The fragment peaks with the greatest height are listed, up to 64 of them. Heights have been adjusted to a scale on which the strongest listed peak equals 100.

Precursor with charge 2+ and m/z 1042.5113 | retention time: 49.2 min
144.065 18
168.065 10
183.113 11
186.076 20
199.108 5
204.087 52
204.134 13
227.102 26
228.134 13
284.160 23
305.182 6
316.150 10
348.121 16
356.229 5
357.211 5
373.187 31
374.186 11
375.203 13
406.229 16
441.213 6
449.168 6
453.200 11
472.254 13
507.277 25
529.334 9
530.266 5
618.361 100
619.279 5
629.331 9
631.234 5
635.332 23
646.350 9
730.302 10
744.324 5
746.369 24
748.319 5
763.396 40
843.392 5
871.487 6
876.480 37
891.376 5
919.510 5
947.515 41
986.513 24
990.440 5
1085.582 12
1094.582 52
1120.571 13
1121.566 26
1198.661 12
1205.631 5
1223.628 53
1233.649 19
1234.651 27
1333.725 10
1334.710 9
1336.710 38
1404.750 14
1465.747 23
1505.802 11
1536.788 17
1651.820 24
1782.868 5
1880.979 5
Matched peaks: 183.113 b2-H2O | 204.134 y2 | 284.160 b3-H2O | 305.182 y3 | 348.121 internal TMD | 406.229 y4 | 449.168 internal TTMD | 507.277 y5 | 619.279 b6 | 635.332 y6 | 730.302 b7-H2O | 746.369 y7-NH3 | 748.319 b7 | 763.396 y7 | 843.392 b8-H2O | 876.480 y8 | 947.515 y9 | 990.440 b9 | 1094.582 y10 | 1223.628 y11 | 1336.710 y12 | 1465.747 y13 | 1536.788 y14 | 1651.820 y15 | 1782.868 y16
Interpretation: VTTMDAELEFAIQQTTTGK
Confidence: confident
Modifications: none; Elemental formula: C89H146N22O33S; Theoretical neutral mass: 2083.0143 Da; Explained intensity: 47%; Bond coverage: 15 of 18; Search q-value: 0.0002

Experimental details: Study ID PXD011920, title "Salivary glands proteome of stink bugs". Conditions of this sample: material: salivary glands (mature females); extract: soluble protein, trypsin digest. Digestion was done with trypsin. Recorded on Q Exactive Plus.